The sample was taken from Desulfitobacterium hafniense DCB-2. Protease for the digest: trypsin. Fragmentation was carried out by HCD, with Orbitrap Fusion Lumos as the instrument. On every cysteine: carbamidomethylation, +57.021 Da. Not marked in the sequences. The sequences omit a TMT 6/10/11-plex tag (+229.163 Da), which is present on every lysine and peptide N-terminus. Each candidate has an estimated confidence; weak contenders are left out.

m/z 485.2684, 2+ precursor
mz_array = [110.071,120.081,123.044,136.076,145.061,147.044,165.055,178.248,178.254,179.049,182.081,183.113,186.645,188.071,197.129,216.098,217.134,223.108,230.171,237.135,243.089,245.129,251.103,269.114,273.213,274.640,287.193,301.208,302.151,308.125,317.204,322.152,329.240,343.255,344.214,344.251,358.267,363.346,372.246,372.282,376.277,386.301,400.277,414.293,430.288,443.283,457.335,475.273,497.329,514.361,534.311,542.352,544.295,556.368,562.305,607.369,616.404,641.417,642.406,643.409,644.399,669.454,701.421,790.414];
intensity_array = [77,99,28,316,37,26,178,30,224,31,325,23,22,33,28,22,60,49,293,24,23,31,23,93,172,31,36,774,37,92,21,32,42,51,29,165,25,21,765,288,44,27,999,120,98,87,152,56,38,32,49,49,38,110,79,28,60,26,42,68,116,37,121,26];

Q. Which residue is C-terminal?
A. Tyrosine, Y.

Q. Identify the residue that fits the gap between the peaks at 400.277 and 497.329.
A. Observed difference: 97.052. Matching residue: proline (P). Residue mass: 97.053.

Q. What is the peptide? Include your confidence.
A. AVPFGSY [0.98]

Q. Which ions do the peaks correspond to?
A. imm F = 120.081, imm Y = 136.076, internal GS = 145.061, y1 = 182.081, internal VP = 197.129, internal PF-CO = 217.134, tag ion = 230.171, internal PF = 245.129, y2-H2O = 251.103, y2 = 269.114, a1 = 273.213, b1 = 301.208, internal PFG = 302.151, y3-H2O = 308.125, a2 = 372.282, b2 = 400.277, b3 = 497.329, a4 = 616.404, b4 = 644.399, b5 = 701.421

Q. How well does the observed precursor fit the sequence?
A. Theory gives m/z 485.2658; the error is then +5.4 ppm.

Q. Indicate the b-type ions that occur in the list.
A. b1, b2, b3, b4 and b5.

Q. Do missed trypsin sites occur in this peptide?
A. None present.

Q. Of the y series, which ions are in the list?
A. y1 and y2.